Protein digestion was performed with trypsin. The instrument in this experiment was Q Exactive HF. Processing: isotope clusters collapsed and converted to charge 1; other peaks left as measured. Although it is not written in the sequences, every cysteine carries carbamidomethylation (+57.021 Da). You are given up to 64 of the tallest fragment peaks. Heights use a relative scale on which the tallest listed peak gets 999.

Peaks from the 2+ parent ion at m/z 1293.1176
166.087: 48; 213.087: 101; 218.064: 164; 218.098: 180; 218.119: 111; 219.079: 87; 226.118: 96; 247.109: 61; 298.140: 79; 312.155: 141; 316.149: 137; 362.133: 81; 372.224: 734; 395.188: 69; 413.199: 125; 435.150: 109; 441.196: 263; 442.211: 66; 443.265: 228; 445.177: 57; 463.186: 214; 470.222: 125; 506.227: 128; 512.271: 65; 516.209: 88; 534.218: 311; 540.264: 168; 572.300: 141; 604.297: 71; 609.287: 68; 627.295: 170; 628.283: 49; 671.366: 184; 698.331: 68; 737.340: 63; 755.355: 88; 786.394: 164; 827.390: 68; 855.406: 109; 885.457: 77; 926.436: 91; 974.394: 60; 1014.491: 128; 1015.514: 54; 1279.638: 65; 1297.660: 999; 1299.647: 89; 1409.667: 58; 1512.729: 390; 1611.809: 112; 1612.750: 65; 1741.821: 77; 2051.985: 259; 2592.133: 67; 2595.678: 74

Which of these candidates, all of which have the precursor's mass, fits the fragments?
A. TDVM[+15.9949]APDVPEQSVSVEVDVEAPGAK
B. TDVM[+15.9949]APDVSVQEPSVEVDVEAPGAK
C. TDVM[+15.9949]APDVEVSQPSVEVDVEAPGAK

C - TDVM[+15.9949]APDVEVSQPSVEVDVEAPGAK. For the b and y ions, the match counts are 11 for A, 12 for B and 15 for C.

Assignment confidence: near certain, 99%
Fragment matches:
372.224: y4
443.265: y5 +A
572.300: y6 +E
671.366: y7 +V
786.394: y8 +D
885.457: y9 +V
1014.491: y10 +E
1297.660: y13 +PSV
1512.729: y15 +SQ
1611.809: y16 +V
2051.985: y20
316.149: b3 +TDV
463.186: b4 +M[+15.9949]
534.218: b5 +A
974.394: b9
1279.638: y13-H2O
298.140: b3-H2O
445.177: b4-H2O
470.222: b5-CH4SO
516.209: b5-H2O
506.227: a5
213.087: int PD
219.079: int M[+15.9949]A
226.118: int QP
247.109: int VM[+15.9949]
312.155: int PDV
362.133: int DVM[+15.9949]
413.199: int PSVE
441.196: int PDVE
512.271: int PSVEV
540.264: int PDVEV
627.295: int PDVEVS